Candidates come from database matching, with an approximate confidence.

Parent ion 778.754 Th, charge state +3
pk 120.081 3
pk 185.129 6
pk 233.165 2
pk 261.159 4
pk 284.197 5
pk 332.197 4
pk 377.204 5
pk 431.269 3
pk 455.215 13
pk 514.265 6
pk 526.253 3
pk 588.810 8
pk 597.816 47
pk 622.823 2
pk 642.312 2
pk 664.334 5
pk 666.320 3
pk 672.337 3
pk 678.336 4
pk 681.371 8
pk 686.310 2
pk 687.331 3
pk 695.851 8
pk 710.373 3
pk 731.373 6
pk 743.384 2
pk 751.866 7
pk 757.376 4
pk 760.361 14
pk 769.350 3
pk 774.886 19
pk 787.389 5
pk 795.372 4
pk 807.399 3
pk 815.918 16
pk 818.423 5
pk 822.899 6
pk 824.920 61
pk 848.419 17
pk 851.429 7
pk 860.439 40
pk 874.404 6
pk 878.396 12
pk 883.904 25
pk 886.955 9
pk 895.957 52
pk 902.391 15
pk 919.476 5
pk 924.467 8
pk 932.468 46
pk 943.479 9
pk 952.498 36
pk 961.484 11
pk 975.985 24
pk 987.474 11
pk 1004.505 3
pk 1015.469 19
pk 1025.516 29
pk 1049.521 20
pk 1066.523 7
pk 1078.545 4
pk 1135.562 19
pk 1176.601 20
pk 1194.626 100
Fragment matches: 1194.626: y(10), 824.920: y(14)++, 895.957: y(16)++, 597.816: y(10)++, 860.439: y(15)++, 952.498: y(17)++, 815.918: y(14)-H2O++, 455.215: internal PLED, 886.955: y(16)-H2O++, 588.810: y(10)-H2O++, 681.371: internal PRDALQ, 851.429: y(15)-H2O++, 514.265: y(4), 185.129: b(2), 377.204: y(3), 284.197: b(3), 332.197: internal FLA, 261.159: internal FL, 120.081: imm F, 431.269: b(4), 233.165: internal FL-CO
Sequences that fit:
- LAVFLAAPLEDPRDALQHTEK (firm)
Elemental formula: C105H168N28O32
Calculated monoisotopic mass: 2333.2379 Da
Intensity explained: 50%
Bond coverage: 9 of 20
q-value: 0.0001
Observed mass: 2333.240 Da

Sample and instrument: Organisms in this study: Homo sapiens and Toxoplasma gondii RH. Conditions of this sample: strain: RH AP2XII-1 mAID / AP2XI-2 mAID; material: infected human foreskin fibroblast cells; genotype: AP2XII-1 and AP2XI-2 conditional double knockdown (auxin-inducible degron); treatment: indole-3-acetic acid (AP2 depletion); time: 48 h; medium: DMEM with 10% fetal bovine serum. Proteins were subjected to digestion with trypsin. MS instrument: Q Exactive HF.